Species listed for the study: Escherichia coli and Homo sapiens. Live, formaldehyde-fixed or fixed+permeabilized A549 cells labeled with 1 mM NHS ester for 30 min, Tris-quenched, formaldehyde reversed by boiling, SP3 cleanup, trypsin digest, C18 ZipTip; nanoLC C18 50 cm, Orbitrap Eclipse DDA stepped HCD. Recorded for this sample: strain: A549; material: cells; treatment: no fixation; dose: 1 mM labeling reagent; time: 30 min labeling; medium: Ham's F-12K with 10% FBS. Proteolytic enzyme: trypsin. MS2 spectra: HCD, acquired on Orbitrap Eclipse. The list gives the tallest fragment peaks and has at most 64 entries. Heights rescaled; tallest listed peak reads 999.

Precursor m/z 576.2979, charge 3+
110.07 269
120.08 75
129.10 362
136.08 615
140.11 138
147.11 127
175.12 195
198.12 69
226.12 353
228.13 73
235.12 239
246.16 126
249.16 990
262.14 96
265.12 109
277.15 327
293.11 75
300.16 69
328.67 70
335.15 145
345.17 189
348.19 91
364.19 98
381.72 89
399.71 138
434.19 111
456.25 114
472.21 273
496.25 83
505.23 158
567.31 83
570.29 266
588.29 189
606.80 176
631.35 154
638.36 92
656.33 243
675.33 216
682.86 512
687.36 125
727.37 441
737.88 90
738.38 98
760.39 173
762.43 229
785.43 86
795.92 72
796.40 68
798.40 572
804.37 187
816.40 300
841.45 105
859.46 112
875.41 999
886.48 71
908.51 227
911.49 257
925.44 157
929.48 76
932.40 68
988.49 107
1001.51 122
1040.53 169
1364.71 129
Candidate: HPQPGAVELAAK[+56.0262]HC[+57.0215]R (fairly high)
PTMs: propionylation on K12 and carbamidomethylation on C14; Formula: C74H119N25O21S; Precursor mass error: -0.8 ppm; Backbone bonds with an ion: 11 of 14; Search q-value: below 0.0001; Residues whose order the peaks leave open: H1-P2, P4-A6
Fragment assignments:
- H immonium, 110.07
- y1, 175.12
- internal PQ-28, 198.12
- internal PQ, 226.12
- internal GAV, 228.13
- b2, 235.12
- internal AVE, 300.16
- y4^2+, 328.67
- y2, 335.15
- b3-18, 345.17
- y5^2+, 364.19
- y6^2+, 399.71
- y7^2+, 456.25
- y3, 472.21
- internal PGAVEL, 567.31
- b6, 588.29
- y4, 656.33
- y12^2+, 682.86
- b7, 687.36
- y5, 727.37
- y13-18^2+, 737.88
- y13-17^2+, 738.38
- y6, 798.40
- b8, 816.40
- y7, 911.49
- b9, 929.48
- y8, 1040.53
- y12, 1364.71